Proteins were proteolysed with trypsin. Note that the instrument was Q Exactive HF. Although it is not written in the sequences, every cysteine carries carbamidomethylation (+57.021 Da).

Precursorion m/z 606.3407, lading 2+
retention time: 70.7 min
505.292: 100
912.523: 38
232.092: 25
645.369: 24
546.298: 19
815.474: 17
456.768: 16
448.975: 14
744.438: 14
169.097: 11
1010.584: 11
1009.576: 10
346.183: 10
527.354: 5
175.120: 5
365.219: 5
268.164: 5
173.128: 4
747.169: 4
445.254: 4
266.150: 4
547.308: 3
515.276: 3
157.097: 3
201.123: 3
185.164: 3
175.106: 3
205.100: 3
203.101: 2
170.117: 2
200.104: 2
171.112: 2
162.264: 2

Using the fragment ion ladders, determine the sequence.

Precursor: m/z 606.3407; charge: 2+; neutral mass: 1210.667 Da.

y series (read from the C-terminus; start 19.018, water plus a proton):
y1 175.120: +156.102 = R
y? 346.183: +171.063 = a mass that would fit G + N
y? 445.254: +99.071 = V
y? 546.298: +101.044 = T
y? 645.369: +99.071 = V
y? 744.438: +99.069 = V
y? 815.474: +71.036 = A
y? 912.523: +97.049 = P
y? 1009.576: +97.053 = P
The last y ion falls 202.10 short of MH+, which corresponds to a gap consistent with T + T

These steps get as far as [gap 202.10]PPAVVTV[gap 171.063]R, leaving the gaps open.

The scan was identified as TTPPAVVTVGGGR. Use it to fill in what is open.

202.10 = TT (calculated 202.095)
171.063 = GGG (calculated 171.064)
Its calculated mass is 1210.667 Da, and the precursor gives 1210.667.

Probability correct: 0.99
Explained peaks: y(11)^2 = 505.292; y(10) = 912.523; y(7) = 645.369; y(6) = 546.298; y(9) = 815.474; y(10)^2 = 456.768; y(8) = 744.438; internal PA = 169.097; y(11)+i = 1010.584; y(11) = 1009.576; y(4) = 346.183; y(1) = 175.120; internal PPAV = 365.219; internal PAV = 268.164; internal VT-CO = 173.128; y(5) = 445.254; internal PPA = 266.150; y(12)-NH3^2 = 547.308; internal VG = 157.097; internal VT = 201.123; a(2) = 175.106; b(2) = 203.101; internal AV = 171.112